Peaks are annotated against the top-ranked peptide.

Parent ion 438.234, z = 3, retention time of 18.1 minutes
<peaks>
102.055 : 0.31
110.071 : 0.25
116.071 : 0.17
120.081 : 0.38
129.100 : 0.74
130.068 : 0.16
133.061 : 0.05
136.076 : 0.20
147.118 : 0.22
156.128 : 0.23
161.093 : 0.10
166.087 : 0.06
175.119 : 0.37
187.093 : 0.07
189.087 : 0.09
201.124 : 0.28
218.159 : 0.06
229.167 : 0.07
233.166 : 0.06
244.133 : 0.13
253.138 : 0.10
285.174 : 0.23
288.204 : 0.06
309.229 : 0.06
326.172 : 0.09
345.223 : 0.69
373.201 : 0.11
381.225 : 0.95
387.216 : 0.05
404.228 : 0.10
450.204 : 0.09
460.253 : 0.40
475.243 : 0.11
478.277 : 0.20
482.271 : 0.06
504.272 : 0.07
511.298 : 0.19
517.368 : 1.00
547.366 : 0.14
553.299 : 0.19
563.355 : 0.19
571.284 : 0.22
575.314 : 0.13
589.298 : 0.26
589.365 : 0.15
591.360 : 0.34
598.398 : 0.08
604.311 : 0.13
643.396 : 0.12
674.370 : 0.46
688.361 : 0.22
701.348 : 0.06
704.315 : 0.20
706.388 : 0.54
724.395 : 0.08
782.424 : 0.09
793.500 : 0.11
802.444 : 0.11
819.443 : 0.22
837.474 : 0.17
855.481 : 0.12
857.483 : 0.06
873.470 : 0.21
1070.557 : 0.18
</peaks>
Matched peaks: 381.23 = b3-H2O | 345.22 = y3 | 706.39 = b6-H2O | 460.25 = y4 | 175.12 = y1 | 591.36 = b5-H2O | 102.06 = a1 | 589.30 = y5 | 571.28 = y5-H2O | 478.28 = b4-H2O | 704.32 = y6 | 1070.56 = y9 | 326.17 = int PLD | 724.40 = b6 | 288.20 = y2 | 482.27 = int RPLD
Potential peptides:
1. EIRPLDEDGLR (confidence 0.99)
Modifications: none
Molecular formula: C55H93N17O20
Share of listed intensity explained: 37%
Bonds covered: 7 of 10
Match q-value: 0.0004
Neutral mass: 1311.680 Da

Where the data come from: Enzyme: trypsin.